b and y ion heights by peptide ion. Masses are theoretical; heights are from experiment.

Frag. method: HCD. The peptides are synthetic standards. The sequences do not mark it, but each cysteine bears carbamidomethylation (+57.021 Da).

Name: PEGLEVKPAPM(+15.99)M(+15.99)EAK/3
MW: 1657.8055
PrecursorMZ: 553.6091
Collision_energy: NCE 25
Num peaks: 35
147.113 7 y1
218.150 20 y2
227.103 50 b2
284.124 13 b3
347.193 1 y3
369.662 12 y6²⁺
377.211 3 b7²⁺
397.208 14 b4
405.180 1 y7²⁺
425.737 5 b8²⁺
453.707 76 y8²⁺
461.256 17 b9²⁺
494.228 2 y4
509.782 1 b10²⁺
517.754 11 y9²⁺
526.251 33 b5
567.288 21 y10²⁺
583.300 1 b11²⁺
625.319 39 b6
631.810 16 y11²⁺
641.263 1 y5
656.817 1 b12²⁺
688.352 7 y12²⁺
716.862 100 y13²⁺
721.339 14 b13²⁺
738.316 25 y6
753.414 14 b7
756.857 5 b14²⁺
781.384 45 y14²⁺
809.353 4 y7
906.406 47 y8
921.504 3 b9
1034.501 2 y9
1133.569 1 y10
1262.612 1 y11

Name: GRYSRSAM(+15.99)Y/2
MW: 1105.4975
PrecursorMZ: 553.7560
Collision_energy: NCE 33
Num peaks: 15
182.081 100 y1
214.130 50 b2
310.667 55 b5²⁺
329.117 40 y2
354.183 32 b6²⁺
377.193 6 b3
389.701 31 b7²⁺
447.195 5 y7²⁺
463.219 85 b8²⁺
464.225 14 b4
620.326 6 b5
643.287 15 y5
730.319 30 y6
778.395 8 b7
893.382 57 y7

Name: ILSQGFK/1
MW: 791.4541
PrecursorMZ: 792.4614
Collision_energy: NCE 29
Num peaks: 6
147.113 4 y1
351.203 35 y3
479.261 11 y4
566.293 100 y5
646.356 8 b6
679.377 8 y6

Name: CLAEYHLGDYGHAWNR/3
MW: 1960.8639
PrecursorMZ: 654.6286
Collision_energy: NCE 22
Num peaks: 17
274.122 13 b2
342.172 3 y5²⁺
345.159 7 b3
452.215 18 y7²⁺
474.202 3 b4
475.241 2 y3
538.239 7 y9²⁺
546.278 4 y4
594.781 3 y10²⁺
663.310 16 y11²⁺
708.804 3 b12²⁺
744.842 23 y12²⁺
809.363 24 y13²⁺
844.882 100 y14²⁺
901.424 2 y15²⁺
1059.456 3 b9
1188.554 3 y10

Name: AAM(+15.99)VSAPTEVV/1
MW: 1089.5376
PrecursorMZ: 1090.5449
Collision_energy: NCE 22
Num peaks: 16
118.086 1 y1
290.117 3 b3
346.197 1 y3
389.185 5 b4
447.245 1 y4
476.217 4 b5
544.298 100 y5
547.254 27 b6
615.335 17 y6
644.307 2 b7
702.367 9 y7
745.355 4 b8
801.435 2 y8
874.398 18 b9
948.471 2 y9
973.466 31 b10

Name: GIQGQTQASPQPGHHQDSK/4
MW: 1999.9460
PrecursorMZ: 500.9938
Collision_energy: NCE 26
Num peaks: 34
147.113 1 y1
171.113 20 b2
234.145 20 y2
299.171 14 b3
307.648 2 y5²⁺
349.172 3 y3
356.193 2 b4
376.178 1 y6²⁺
377.516 19 y10³⁺
406.527 7 y11³⁺
453.215 22 y8²⁺
472.892 1 y13³⁺
477.230 2 y4
484.251 5 b5
506.575 4 y14³⁺
517.244 2 y9²⁺
549.261 1 y15³⁺
565.771 100 y10²⁺
568.268 3 y16³⁺
585.299 6 b6
609.286 47 y11²⁺
610.954 13 y17³⁺
614.289 8 y5
644.805 77 y12²⁺
708.834 9 y13²⁺
713.358 4 b7
751.348 2 y6
759.358 14 y14²⁺
784.395 4 b8
808.370 1 y7
823.388 2 y15²⁺
851.898 1 y16²⁺
905.422 36 y8
1130.534 2 y10

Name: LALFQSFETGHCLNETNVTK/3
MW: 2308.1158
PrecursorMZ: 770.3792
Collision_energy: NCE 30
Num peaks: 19
147.113 24 y1
185.128 100 b2
248.160 29 y2
298.213 53 b3
347.229 13 y3
562.320 13 y5
636.804 8 y11²⁺
687.328 14 y12²⁺
751.849 10 y13²⁺
805.405 15 y7
825.383 24 y14²⁺
868.899 94 y15²⁺
918.489 10 y8
924.933 46 b16²⁺
932.928 53 y16²⁺
1006.463 73 y17²⁺
1063.005 62 y18²⁺
1078.520 16 y9
1098.523 19 y19²⁺

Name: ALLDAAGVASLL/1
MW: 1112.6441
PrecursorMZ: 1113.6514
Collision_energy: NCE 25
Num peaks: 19
185.128 1 b2
245.186 1 y2
298.213 1 b3
332.218 2 y3
403.255 2 y4
413.239 7 b4
484.277 13 b5
502.324 2 y5
555.314 23 b6
559.345 9 y6
612.335 39 b7
630.382 9 y7
701.419 4 y8
711.404 100 b8
782.441 64 b9
816.446 2 y9
869.473 38 b10
929.530 2 y10
982.557 16 b11

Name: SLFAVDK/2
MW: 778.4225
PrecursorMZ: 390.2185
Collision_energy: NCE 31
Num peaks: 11
147.113 31 y1
201.123 32 b2
262.140 100 y2
290.160 2 y5²⁺
346.703 1 y6²⁺
348.192 2 b3
361.208 52 y3
419.229 1 b4
432.245 46 y4
579.314 77 y5
692.398 2 y6

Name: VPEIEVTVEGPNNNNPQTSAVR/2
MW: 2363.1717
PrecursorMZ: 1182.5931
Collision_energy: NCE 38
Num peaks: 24
175.119 27 y1
197.128 47 b2
274.187 3 y2
326.171 79 b3
345.224 11 y3
432.257 21 y4
439.255 30 b4
533.304 14 y5
568.298 78 b5
661.363 5 y6
667.366 14 b6
758.416 83 y7
768.414 6 b7
872.458 27 y8
986.501 12 y9
1100.544 13 y10
1214.587 3 y11
1311.640 43 y12
1368.661 100 y13
1497.704 48 y14
1596.772 21 y15
1697.820 29 y16
1796.889 9 y17
1925.931 6 y18

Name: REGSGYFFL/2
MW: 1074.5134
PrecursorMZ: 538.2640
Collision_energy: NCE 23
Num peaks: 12
132.102 15 y1
279.170 34 y2
286.151 1 b2
325.648 1 b6²⁺
399.182 10 b7²⁺
426.239 3 y3
430.204 1 b4
472.717 8 b8²⁺
487.226 1 b5
650.289 23 b6
797.358 100 b7
944.426 33 b8

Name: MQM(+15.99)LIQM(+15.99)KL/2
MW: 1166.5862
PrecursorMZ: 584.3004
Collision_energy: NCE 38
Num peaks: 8
132.102 26 y1
260.106 100 b2
260.197 39 y2
407.142 64 b3
407.232 39 y3
535.291 21 y4
648.375 34 y5
761.459 20 y6